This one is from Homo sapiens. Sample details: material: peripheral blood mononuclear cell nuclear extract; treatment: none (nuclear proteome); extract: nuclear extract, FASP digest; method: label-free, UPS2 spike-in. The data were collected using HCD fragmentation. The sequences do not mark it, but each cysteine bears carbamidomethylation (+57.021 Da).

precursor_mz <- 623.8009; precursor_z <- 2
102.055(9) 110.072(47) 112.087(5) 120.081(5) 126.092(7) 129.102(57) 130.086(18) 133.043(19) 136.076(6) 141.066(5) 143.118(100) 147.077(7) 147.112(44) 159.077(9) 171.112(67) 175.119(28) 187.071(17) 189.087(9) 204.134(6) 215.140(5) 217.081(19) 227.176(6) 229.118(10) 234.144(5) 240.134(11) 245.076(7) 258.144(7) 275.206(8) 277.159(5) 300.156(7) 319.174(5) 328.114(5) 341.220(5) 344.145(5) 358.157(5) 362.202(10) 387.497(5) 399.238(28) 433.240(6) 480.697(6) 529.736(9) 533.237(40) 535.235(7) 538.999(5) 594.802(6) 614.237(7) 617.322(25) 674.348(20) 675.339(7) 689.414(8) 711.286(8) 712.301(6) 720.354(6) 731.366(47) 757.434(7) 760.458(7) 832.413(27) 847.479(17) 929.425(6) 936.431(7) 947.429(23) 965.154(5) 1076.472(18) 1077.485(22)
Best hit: AVEDTGGPSASAGK
Probability: 99%
PTMs: none
Formula: C50H83N15O22
Mass error: +2.8 ppm
Backbone bonds with an ion: 10 of 13
Protein: PAXIP1-associated glutamate-rich protein 1 (PAGR1, Q9BTK6)
Location: 32-45
Precursor neutral mass: 1245.587 Da
Stretches of unproven order: A1-V2, P8-S9, S11-A12
Annotation: a(2) (143.118), b(2) (171.112), y(1)-H2O (129.102), y(9) (731.366), y(1) (147.112), y(10) (832.413), y(7) (617.322), y(11) (947.429), y(8) (674.348), int. DT (217.081), y(1)-NH3 (130.086), y(12) (1076.472), y(4) (362.202), int. VE (229.118), immonium E (102.055), int. TG (159.077), int. DT-CO (189.087), y(12)-H2O^2 (529.736), y(3)-NH3 (258.144), int. ED (245.076), b(3) (300.156), y(2) (204.134), y(11)-H2O (929.425), y(5) (433.240), int. TG-H2O (141.066), int. VED (344.145)